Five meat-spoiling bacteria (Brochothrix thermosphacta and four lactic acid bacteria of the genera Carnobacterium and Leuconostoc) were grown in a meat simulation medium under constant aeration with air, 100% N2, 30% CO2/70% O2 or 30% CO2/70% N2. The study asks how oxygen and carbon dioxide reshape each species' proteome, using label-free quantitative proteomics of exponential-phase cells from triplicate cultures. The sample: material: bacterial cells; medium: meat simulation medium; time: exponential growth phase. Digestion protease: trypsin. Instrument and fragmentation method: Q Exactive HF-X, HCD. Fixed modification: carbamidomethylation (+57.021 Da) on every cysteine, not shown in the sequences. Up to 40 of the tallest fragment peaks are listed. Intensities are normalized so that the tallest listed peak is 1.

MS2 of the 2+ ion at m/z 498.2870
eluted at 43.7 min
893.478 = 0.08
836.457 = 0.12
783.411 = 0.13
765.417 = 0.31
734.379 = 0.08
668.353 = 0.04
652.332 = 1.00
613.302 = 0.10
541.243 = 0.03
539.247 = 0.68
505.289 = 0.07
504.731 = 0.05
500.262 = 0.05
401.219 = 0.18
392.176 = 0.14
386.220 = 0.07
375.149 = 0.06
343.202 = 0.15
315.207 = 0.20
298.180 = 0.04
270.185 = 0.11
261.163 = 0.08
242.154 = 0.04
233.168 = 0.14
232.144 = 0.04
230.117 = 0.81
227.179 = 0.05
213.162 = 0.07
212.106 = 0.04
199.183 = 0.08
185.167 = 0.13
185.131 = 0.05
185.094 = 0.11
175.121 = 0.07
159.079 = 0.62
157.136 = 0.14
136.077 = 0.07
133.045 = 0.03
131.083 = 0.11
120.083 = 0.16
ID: LVGLPDPER
Probability: 0.90
Other possibilities: n/a
Modifications: none | Monoisotopic mass: 994.5447 Da | Share of listed intensity explained: 12% | Protein: ABC transporter ATP-binding protein (RAK27_07305, A0AAW9JT72) | Taxon: Carnobacterium maltaromaticum | Measured neutral mass: 994.559 Da
Fragment annotation: 175.12 -> y1 | 401.22 -> y3 | 613.30 -> y5 | 783.41 -> y7 | 213.16 -> b2 | 270.19 -> b3 | 185.17 -> a2